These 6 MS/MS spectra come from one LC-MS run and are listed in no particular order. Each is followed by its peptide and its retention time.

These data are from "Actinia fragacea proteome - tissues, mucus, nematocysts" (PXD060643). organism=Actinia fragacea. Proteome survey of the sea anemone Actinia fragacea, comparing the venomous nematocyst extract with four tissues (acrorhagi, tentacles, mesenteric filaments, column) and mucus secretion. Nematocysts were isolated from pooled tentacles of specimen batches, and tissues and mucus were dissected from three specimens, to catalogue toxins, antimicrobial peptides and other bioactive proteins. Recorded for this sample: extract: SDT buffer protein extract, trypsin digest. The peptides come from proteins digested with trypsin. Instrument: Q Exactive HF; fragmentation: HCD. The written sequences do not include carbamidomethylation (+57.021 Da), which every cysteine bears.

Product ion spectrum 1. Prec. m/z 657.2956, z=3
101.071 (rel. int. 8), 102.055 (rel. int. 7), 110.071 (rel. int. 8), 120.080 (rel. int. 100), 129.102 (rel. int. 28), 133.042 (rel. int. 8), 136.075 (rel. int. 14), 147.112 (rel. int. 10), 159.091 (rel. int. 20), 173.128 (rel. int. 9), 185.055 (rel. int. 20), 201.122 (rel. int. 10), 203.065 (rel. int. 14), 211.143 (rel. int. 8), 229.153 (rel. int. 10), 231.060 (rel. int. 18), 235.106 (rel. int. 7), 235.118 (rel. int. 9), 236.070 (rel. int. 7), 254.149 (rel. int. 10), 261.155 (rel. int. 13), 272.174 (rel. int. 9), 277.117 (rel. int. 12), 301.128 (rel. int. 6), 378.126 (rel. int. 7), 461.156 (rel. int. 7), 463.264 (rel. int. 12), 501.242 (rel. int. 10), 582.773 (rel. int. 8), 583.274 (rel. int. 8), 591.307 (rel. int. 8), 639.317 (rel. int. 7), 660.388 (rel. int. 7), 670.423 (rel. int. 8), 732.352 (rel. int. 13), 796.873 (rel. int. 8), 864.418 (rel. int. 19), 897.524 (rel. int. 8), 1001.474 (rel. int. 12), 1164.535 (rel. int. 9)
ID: DDFEWLYHCLTTQNK
Chance of being right: 0.99
Runners-up: none
Explained peaks:
101.071 (rel. int. 8) imm Q, 102.055 (rel. int. 7) imm E, 110.071 (rel. int. 8) imm H, 120.080 (rel. int. 100) imm F, 129.102 (rel. int. 28) y1-H2O, 133.042 (rel. int. 8) imm C(cam), 136.075 (rel. int. 14) imm Y, 147.112 (rel. int. 10) y1, 159.091 (rel. int. 20) imm W, 173.128 (rel. int. 9) ?, 185.055 (rel. int. 20) ?, 201.122 (rel. int. 10) ?, 203.065 (rel. int. 14) a2, 211.143 (rel. int. 8) ?, 229.153 (rel. int. 10) ?, 231.060 (rel. int. 18) b2, 235.106 (rel. int. 7) ?, 235.118 (rel. int. 9) ?, 236.070 (rel. int. 7) ?, 254.149 (rel. int. 10) ?, 261.155 (rel. int. 13) y2, 272.174 (rel. int. 9) ?, 277.117 (rel. int. 12) internal-FE, 301.128 (rel. int. 6) internal-YH, 378.126 (rel. int. 7) b3, 461.156 (rel. int. 7) internal-YHC, 463.264 (rel. int. 12) ?, 501.242 (rel. int. 10) y8^2, 582.773 (rel. int. 8) y9^2, 583.274 (rel. int. 8) y9^2+i, 591.307 (rel. int. 8) y5, 639.317 (rel. int. 7) y10^2, 660.388 (rel. int. 7) ?, 670.423 (rel. int. 8) ?, 732.352 (rel. int. 13) y11^2, 796.873 (rel. int. 8) y12^2, 864.418 (rel. int. 19) y7, 897.524 (rel. int. 8) ?, 1001.474 (rel. int. 12) y8, 1164.535 (rel. int. 9) y9
Elution time: 70.8 minutes

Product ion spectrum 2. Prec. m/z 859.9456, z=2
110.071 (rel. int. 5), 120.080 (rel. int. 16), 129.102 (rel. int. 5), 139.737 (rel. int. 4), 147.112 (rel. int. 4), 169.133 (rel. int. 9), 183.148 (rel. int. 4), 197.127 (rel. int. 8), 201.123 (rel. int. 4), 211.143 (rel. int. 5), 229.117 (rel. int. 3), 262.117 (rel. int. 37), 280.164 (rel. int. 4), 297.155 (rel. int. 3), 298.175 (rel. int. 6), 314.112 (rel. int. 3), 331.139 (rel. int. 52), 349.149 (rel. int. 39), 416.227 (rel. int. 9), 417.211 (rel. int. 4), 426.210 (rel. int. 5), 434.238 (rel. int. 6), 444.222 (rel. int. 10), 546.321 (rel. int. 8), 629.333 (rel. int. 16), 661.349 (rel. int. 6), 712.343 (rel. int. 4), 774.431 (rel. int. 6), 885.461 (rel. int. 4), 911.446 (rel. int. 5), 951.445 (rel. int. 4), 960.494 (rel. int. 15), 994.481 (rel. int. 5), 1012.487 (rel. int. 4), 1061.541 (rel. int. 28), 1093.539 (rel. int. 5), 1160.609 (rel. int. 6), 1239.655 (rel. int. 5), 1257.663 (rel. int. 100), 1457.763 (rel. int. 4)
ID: FNSLPVTGELDQATVK
Chance of being right: 0.99
Runners-up: none
Explained peaks:
110.071 (rel. int. 5) ?, 120.080 (rel. int. 16) imm F, 129.102 (rel. int. 5) y1-H2O, 139.737 (rel. int. 4) ?, 147.112 (rel. int. 4) y1, 169.133 (rel. int. 9) internal-PV-CO, 183.148 (rel. int. 4) internal-LP-CO, 197.127 (rel. int. 8) internal-PV, 201.123 (rel. int. 4) internal-SL, 211.143 (rel. int. 5) internal-LP, 229.117 (rel. int. 3) internal-LD, 262.117 (rel. int. 37) b2, 280.164 (rel. int. 4) internal-SLP-H2O, 297.155 (rel. int. 3) ?, 298.175 (rel. int. 6) internal-SLP, 314.112 (rel. int. 3) ?, 331.139 (rel. int. 52) b3-H2O, 349.149 (rel. int. 39) b3, 416.227 (rel. int. 9) ?, 417.211 (rel. int. 4) ?, 426.210 (rel. int. 5) ?, 434.238 (rel. int. 6) ?, 444.222 (rel. int. 10) b4-H2O, 546.321 (rel. int. 8) y5, 629.333 (rel. int. 16) y12^2, 661.349 (rel. int. 6) y6, 712.343 (rel. int. 4) ?, 774.431 (rel. int. 6) y7, 885.461 (rel. int. 4) y8-H2O, 911.446 (rel. int. 5) ?, 951.445 (rel. int. 4) ?, 960.494 (rel. int. 15) y9, 994.481 (rel. int. 5) ?, 1012.487 (rel. int. 4) ?, 1061.541 (rel. int. 28) y10, 1093.539 (rel. int. 5) ?, 1160.609 (rel. int. 6) y11, 1239.655 (rel. int. 5) y12-H2O, 1257.663 (rel. int. 100) y12, 1457.763 (rel. int. 4) y14
Elution time: 51.5 minutes

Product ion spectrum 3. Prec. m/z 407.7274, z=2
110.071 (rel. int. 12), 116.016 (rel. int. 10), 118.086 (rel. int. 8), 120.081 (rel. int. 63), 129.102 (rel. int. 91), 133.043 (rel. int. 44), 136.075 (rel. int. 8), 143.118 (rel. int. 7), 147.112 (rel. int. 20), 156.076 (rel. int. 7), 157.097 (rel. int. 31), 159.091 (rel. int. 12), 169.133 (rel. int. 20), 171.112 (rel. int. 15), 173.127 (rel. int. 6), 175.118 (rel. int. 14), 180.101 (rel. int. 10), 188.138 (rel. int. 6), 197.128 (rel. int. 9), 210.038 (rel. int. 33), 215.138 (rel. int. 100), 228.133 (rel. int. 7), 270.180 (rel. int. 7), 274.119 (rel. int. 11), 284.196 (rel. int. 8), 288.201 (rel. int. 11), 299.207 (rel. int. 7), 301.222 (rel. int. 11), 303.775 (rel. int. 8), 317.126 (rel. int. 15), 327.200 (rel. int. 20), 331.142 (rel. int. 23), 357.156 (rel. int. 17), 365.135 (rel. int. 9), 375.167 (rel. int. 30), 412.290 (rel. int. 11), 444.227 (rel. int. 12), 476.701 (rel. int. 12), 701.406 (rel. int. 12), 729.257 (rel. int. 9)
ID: GVIGICPV
Chance of being right: 0.99
Runners-up: none
Explained peaks:
110.071 (rel. int. 12) ?, 116.016 (rel. int. 10) ?, 118.086 (rel. int. 8) y1, 120.081 (rel. int. 63) ?, 129.102 (rel. int. 91) a2, 133.043 (rel. int. 44) imm C(cam), 136.075 (rel. int. 8) ?, 143.118 (rel. int. 7) ?, 147.112 (rel. int. 20) ?, 156.076 (rel. int. 7) ?, 157.097 (rel. int. 31) b2, 159.091 (rel. int. 12) ?, 169.133 (rel. int. 20) ?, 171.112 (rel. int. 15) ?, 173.127 (rel. int. 6) ?, 175.118 (rel. int. 14) ?, 180.101 (rel. int. 10) ?, 188.138 (rel. int. 6) ?, 197.128 (rel. int. 9) y2-H2O, 210.038 (rel. int. 33) ?, 215.138 (rel. int. 100) y2, 228.133 (rel. int. 7) ?, 270.180 (rel. int. 7) b3, 274.119 (rel. int. 11) ?, 284.196 (rel. int. 8) internal-IGI, 288.201 (rel. int. 11) ?, 299.207 (rel. int. 7) a4, 301.222 (rel. int. 11) ?, 303.775 (rel. int. 8) ?, 317.126 (rel. int. 15) ?, 327.200 (rel. int. 20) b4, 331.142 (rel. int. 23) internal-GIC, 357.156 (rel. int. 17) y3-H2O, 365.135 (rel. int. 9) ?, 375.167 (rel. int. 30) y3, 412.290 (rel. int. 11) ?, 444.227 (rel. int. 12) internal-IGIC, 476.701 (rel. int. 12) ?, 701.406 (rel. int. 12) ?, 729.257 (rel. int. 9) ?
Elution time: 53.7 minutes

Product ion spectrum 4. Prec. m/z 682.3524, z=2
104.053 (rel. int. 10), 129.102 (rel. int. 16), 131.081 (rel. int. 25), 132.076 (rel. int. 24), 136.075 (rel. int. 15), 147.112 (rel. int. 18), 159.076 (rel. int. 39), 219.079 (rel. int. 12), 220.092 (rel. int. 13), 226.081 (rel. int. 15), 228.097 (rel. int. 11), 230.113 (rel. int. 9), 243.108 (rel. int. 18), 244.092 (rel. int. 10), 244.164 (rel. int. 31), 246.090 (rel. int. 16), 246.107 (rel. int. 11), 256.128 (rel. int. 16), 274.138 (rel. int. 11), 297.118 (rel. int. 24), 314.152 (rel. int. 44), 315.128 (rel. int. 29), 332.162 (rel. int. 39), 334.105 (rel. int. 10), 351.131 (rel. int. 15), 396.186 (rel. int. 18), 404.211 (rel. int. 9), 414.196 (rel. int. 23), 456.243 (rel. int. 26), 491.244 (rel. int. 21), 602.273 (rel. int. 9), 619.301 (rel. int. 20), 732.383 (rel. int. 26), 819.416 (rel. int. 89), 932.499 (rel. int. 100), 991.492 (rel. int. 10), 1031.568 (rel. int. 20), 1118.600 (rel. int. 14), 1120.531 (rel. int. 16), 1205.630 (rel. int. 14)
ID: SASSVLSLQDQTK
Chance of being right: 0.99
Runners-up: none
Explained peaks:
104.053 (rel. int. 10) ?, 129.102 (rel. int. 16) y1-H2O, 131.081 (rel. int. 25) a2, 132.076 (rel. int. 24) ?, 136.075 (rel. int. 15) ?, 147.112 (rel. int. 18) y1, 159.076 (rel. int. 39) b2, 219.079 (rel. int. 12) ?, 220.092 (rel. int. 13) ?, 226.081 (rel. int. 15) ?, 228.097 (rel. int. 11) b3-H2O, 230.113 (rel. int. 9) internal-QT, 243.108 (rel. int. 18) ?, 244.092 (rel. int. 10) internal-QD, 244.164 (rel. int. 31) ?, 246.090 (rel. int. 16) ?, 246.107 (rel. int. 11) b3, 256.128 (rel. int. 16) internal-SSV-H2O, 274.138 (rel. int. 11) internal-SSV, 297.118 (rel. int. 24) ?, 314.152 (rel. int. 44) ?, 315.128 (rel. int. 29) b4-H2O, 332.162 (rel. int. 39) ?, 334.105 (rel. int. 10) ?, 351.131 (rel. int. 15) ?, 396.186 (rel. int. 18) ?, 404.211 (rel. int. 9) ?, 414.196 (rel. int. 23) b5-H2O, 456.243 (rel. int. 26) ?, 491.244 (rel. int. 21) y4, 602.273 (rel. int. 9) y5-NH3, 619.301 (rel. int. 20) y5, 732.383 (rel. int. 26) y6, 819.416 (rel. int. 89) y7, 932.499 (rel. int. 100) y8, 991.492 (rel. int. 10) ?, 1031.568 (rel. int. 20) y9, 1118.600 (rel. int. 14) y10, 1120.531 (rel. int. 16) ?, 1205.630 (rel. int. 14) y11
Elution time: 31.6 minutes

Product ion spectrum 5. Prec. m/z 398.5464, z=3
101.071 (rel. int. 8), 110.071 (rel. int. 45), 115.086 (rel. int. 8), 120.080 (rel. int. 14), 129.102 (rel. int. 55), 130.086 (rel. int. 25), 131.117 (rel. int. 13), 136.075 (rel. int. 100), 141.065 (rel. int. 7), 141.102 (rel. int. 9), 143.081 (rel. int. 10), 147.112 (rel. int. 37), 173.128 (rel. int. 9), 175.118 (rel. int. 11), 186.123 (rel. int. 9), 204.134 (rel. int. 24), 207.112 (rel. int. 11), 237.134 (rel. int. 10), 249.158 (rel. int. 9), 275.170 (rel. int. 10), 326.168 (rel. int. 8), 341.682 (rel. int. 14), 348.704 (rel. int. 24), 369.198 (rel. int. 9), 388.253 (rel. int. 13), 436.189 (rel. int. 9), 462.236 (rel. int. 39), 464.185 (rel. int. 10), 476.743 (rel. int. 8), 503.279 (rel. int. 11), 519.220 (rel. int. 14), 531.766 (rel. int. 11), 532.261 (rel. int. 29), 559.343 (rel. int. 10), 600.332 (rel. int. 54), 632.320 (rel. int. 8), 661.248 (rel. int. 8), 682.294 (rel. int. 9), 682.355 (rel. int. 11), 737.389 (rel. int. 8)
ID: IQNTHPDLAGK
Chance of being right: 0.99
Runners-up: none
Explained peaks:
101.071 (rel. int. 8) imm Q, 110.071 (rel. int. 45) imm H, 115.086 (rel. int. 8) ?, 120.080 (rel. int. 14) ?, 129.102 (rel. int. 55) y1-H2O, 130.086 (rel. int. 25) y1-NH3, 131.117 (rel. int. 13) ?, 136.075 (rel. int. 100) ?, 141.065 (rel. int. 7) ?, 141.102 (rel. int. 9) ?, 143.081 (rel. int. 10) ?, 147.112 (rel. int. 37) y1, 173.128 (rel. int. 9) ?, 175.118 (rel. int. 11) ?, 186.123 (rel. int. 9) y2-H2O, 204.134 (rel. int. 24) y2, 207.112 (rel. int. 11) ?, 237.134 (rel. int. 10) ?, 249.158 (rel. int. 9) ?, 275.170 (rel. int. 10) y3, 326.168 (rel. int. 8) internal-PDL, 341.682 (rel. int. 14) ?, 348.704 (rel. int. 24) ?, 369.198 (rel. int. 9) y7^2, 388.253 (rel. int. 13) y4, 436.189 (rel. int. 9) ?, 462.236 (rel. int. 39) ?, 464.185 (rel. int. 10) ?, 476.743 (rel. int. 8) y9^2, 503.279 (rel. int. 11) y5, 519.220 (rel. int. 14) ?, 531.766 (rel. int. 11) y10-H2O^2, 532.261 (rel. int. 29) y10-NH3^2, 559.343 (rel. int. 10) ?, 600.332 (rel. int. 54) y6, 632.320 (rel. int. 8) ?, 661.248 (rel. int. 8) ?, 682.294 (rel. int. 9) ?, 682.355 (rel. int. 11) ?, 737.389 (rel. int. 8) y7
Elution time: 12.6 minutes

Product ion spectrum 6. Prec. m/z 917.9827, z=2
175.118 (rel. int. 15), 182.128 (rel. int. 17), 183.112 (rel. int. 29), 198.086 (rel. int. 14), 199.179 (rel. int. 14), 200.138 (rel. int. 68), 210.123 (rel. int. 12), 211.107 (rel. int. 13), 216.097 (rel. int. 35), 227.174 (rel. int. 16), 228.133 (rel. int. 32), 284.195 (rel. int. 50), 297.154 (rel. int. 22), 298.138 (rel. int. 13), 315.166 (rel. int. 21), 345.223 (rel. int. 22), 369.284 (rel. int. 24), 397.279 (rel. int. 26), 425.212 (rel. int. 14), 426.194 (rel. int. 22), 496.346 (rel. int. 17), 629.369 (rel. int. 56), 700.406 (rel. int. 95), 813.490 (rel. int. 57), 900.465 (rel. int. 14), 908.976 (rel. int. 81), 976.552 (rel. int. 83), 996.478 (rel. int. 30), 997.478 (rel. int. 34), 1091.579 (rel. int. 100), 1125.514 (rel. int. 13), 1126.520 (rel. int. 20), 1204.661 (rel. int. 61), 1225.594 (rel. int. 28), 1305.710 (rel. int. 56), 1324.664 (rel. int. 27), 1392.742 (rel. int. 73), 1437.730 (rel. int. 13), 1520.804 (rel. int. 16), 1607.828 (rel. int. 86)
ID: QVSQSTLDYIAGNLGLR
Chance of being right: 0.99
Runners-up: none
Explained peaks:
175.118 (rel. int. 15) y1, 182.128 (rel. int. 17) ?, 183.112 (rel. int. 29) ?, 198.086 (rel. int. 14) internal-SQ-H2O, 199.179 (rel. int. 14) ?, 200.138 (rel. int. 68) a2, 210.123 (rel. int. 12) b2-H2O, 211.107 (rel. int. 13) b2-NH3, 216.097 (rel. int. 35) internal-SQ, 227.174 (rel. int. 16) ?, 228.133 (rel. int. 32) b2, 284.195 (rel. int. 50) internal-LGL, 297.154 (rel. int. 22) b3-H2O, 298.138 (rel. int. 13) b3-NH3, 315.166 (rel. int. 21) b3, 345.223 (rel. int. 22) y3, 369.284 (rel. int. 24) ?, 397.279 (rel. int. 26) ?, 425.212 (rel. int. 14) b4-H2O, 426.194 (rel. int. 22) b4-NH3, 496.346 (rel. int. 17) ?, 629.369 (rel. int. 56) y6, 700.406 (rel. int. 95) y7, 813.490 (rel. int. 57) y8, 900.465 (rel. int. 14) ?, 908.976 (rel. int. 81) precursor-H2O^2, 976.552 (rel. int. 83) y9, 996.478 (rel. int. 30) ?, 997.478 (rel. int. 34) ?, 1091.579 (rel. int. 100) y10, 1125.514 (rel. int. 13) ?, 1126.520 (rel. int. 20) ?, 1204.661 (rel. int. 61) y11, 1225.594 (rel. int. 28) ?, 1305.710 (rel. int. 56) y12, 1324.664 (rel. int. 27) ?, 1392.742 (rel. int. 73) y13, 1437.730 (rel. int. 13) ?, 1520.804 (rel. int. 16) y14, 1607.828 (rel. int. 86) y15
Elution time: 70.4 minutes